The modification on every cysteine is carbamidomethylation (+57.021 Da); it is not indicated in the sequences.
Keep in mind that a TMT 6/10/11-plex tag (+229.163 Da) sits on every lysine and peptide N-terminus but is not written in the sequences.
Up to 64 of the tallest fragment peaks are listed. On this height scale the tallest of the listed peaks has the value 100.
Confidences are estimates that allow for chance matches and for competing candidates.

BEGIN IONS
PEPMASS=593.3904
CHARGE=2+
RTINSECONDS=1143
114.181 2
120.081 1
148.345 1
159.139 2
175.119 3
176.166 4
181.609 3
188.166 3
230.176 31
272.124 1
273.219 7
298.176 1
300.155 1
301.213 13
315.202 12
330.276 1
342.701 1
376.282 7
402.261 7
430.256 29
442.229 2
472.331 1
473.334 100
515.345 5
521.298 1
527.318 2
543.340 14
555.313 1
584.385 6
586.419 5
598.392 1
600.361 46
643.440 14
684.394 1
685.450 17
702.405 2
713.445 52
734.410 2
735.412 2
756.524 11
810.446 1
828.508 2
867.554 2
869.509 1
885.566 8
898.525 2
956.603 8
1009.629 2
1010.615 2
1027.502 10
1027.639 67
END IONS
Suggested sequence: AELGIPK [very strong]
Modifications: only the fixed ones
Theoretical neutral mass: 1184.7535 Da
Precursor mass error: +10.8 ppm
Explained intensity: 66%
Bonds covered: 6 of 6
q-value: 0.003
Species: Escherichia coli
Neutral mass: 1184.766 Da
Order not fixed by the main ion series: none
Peaks accounted for: 273.219 -> a1+ | 301.213 -> b1+ | 376.282 -> y1+ | 402.261 -> a2+ | 430.256 -> b2+ | 473.334 -> y2+ | 515.345 -> a3+ | 543.340 -> b3+ | 584.385 -> precursor-H2O++ | 586.419 -> y3+ | 600.361 -> b4+ | 643.440 -> y4+ | 685.450 -> a5+ | 713.445 -> b5+ | 756.524 -> y5+ | 867.554 -> y6-H2O+ | 885.566 -> y6+

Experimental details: Species sampled: Escherichia coli. The sample: strain: DH5-alpha; material: cell lysate digest; medium: LB broth. The proteins were cleaved with trypsin. The mass spectrometer used was Orbitrap Fusion, with HCD as the fragmentation method.